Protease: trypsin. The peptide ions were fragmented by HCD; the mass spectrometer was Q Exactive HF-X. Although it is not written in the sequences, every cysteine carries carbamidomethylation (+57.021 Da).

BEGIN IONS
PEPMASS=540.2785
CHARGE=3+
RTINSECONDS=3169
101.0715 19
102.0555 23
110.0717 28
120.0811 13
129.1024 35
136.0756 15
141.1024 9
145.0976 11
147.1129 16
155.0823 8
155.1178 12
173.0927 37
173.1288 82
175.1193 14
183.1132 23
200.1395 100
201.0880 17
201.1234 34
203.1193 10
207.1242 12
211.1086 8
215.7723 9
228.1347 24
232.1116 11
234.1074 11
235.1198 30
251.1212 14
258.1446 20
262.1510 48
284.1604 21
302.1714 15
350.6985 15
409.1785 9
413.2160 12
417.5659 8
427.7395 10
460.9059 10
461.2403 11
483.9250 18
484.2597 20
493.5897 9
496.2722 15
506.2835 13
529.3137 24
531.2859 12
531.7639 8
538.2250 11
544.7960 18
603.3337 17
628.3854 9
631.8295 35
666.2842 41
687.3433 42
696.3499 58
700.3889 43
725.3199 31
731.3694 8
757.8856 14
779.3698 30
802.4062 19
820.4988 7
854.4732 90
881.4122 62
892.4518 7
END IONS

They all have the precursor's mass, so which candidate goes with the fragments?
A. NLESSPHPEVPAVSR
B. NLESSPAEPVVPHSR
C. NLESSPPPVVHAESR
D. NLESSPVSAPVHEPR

Answer: A
The b and y ions that match come to 11 for A, 7 for B, 7 for C and 7 for D.

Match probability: 0.99
Peak labels: 102.06 is imm. E, 110.07 is imm. H, 175.12 is y1, 200.14 is a2, 211.11 is b2-NH3, 228.13 is b2, 258.14 is AVS internal, 262.15 is y2, 427.74 is y8^2+, 496.27 is y9^2+, 529.31 is y5, 544.80 is y10^2+, 628.39 is y6, 631.83 is y12^2+, 687.34 is y13-H2O^2+, 696.35 is y13^2+, 854.47 is y8
Probably co-isolated: STIIGESMSR (2+, m/z 540.77): 302.17 is b3, 666.28 is y6, 779.37 is y7, 892.45 is y8